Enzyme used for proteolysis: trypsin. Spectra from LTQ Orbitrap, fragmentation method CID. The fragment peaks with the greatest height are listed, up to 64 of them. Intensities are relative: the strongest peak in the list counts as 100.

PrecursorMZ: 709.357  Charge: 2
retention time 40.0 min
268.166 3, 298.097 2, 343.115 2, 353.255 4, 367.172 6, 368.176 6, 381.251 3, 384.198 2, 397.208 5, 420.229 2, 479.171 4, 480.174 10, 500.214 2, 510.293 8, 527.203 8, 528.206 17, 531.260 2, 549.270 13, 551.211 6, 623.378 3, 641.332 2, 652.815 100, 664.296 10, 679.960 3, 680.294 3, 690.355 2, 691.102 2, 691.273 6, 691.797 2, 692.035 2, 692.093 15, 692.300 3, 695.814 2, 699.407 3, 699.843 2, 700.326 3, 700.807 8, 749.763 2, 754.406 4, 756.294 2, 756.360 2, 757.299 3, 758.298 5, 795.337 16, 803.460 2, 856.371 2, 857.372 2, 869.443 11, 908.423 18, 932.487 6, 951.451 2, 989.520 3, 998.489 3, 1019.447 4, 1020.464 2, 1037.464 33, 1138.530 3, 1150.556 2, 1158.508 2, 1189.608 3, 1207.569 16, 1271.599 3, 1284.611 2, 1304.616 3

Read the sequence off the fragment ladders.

Precursor (2+) at m/z 709.357: neutral mass 1416.699 Da.

With water plus a proton (19.018) as the starting point, the y ladder from the C-terminus reads:
y? 420.229: +401.211 = a stretch that the mass alone does not identify
y? 549.270: +129.041 = E
y? 664.296: +115.026 = D
y? 795.337: +131.041 = M
y? 908.423: +113.086 = L/I
y? 1037.464: +129.041 = E
y? 1150.556: +113.092 = L/I
y? 1207.569: +57.013 = G
y? 1304.616: +97.047 = P
Delta (MH+ - last y): 113.09 = L/I

b series (read from the N-terminus; start 1.007, a proton):
b? 268.166: +267.159 = a stretch that the mass alone does not identify
b? 381.251: +113.085 = L/I
b? 510.293: +129.042 = E
b? 623.378: +113.085 = L/I
b? 869.443: +246.065 = possibly D + M (order not shown)
b? 998.489: +129.046 = E
b? 1158.508: +160.019 = C(+57.02)
b? 1271.599: +113.091 = L/I
Between the last b ion and the whole peptide (MH+ - H2O): 128.10 = K

Match = IPGIELMDEC[Carbamidomethyl]LK, mass (calc.) = 1416.699 Da. Telling L from I takes more than these masses.

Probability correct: 99%
Assignments:
- 268.166: b3
- 353.255: a4
- 381.251: b4
- 397.208: internal-PGIE
- 420.229: y3
- 510.293: b5
- 531.260: y4-H2O
- 549.270: y4
- 623.378: b6
- 641.332: internal-PGIELM
- 652.815: y11++
- 664.296: y5
- 795.337: y6
- 869.443: b8
- 908.423: y7
- 998.489: b9
- 1019.447: y8-H2O
- 1037.464: y8
- 1150.556: y9
- 1158.508: b10
- 1207.569: y10
- 1271.599: b11
- 1304.616: y11